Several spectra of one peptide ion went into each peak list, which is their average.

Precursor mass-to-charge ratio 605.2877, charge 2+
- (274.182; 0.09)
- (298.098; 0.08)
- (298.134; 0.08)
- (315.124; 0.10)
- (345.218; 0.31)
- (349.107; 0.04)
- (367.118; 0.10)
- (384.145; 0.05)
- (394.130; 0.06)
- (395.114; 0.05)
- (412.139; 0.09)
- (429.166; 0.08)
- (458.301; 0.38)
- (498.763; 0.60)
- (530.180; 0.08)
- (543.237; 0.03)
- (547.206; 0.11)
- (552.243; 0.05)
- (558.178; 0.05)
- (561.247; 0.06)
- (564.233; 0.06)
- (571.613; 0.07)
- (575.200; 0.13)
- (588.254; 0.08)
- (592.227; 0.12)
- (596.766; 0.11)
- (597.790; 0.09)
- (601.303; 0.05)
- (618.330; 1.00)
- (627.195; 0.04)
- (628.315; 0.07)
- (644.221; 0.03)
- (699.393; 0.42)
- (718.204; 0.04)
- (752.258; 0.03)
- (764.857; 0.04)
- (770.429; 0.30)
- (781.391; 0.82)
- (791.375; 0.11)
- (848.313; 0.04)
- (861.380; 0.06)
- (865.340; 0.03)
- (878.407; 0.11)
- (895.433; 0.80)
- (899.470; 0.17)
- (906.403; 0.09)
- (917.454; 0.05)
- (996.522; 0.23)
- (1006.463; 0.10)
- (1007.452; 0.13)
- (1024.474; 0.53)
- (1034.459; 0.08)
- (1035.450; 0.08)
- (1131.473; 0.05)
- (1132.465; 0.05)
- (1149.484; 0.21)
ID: ANENYC[Carbamidomethyl]LAVR
Estimated confidence: high
Other contenders: -
Modifications: carbamidomethylation on C6 | Theoretical neutral mass: 1208.5608 Da | Bonds covered: 8 of 9 | Residues the ladder does not order: A1-N2
Explained peaks: 274.182: y2, 298.098: b3-NH3, 315.124: b3, 345.218: y3, 412.139: b4-NH3, 429.166: b4, 458.301: y4, 561.247: y9-NH3(2+), 564.233: a5, 575.200: b5-NH3, 592.227: b5, 596.766: precursor-NH3(2+), 601.303: y5-NH3, 618.330: y5, 752.258: b6, 781.391: y6, 848.313: b7-NH3, 865.340: b7, 878.407: y7-NH3, 895.433: y7, 1006.463: y8-H2O, 1007.452: y8-NH3, 1024.474: y8, 1035.450: b9

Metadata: The biological source of the sample is Zea mays. The fragmentation method was CID.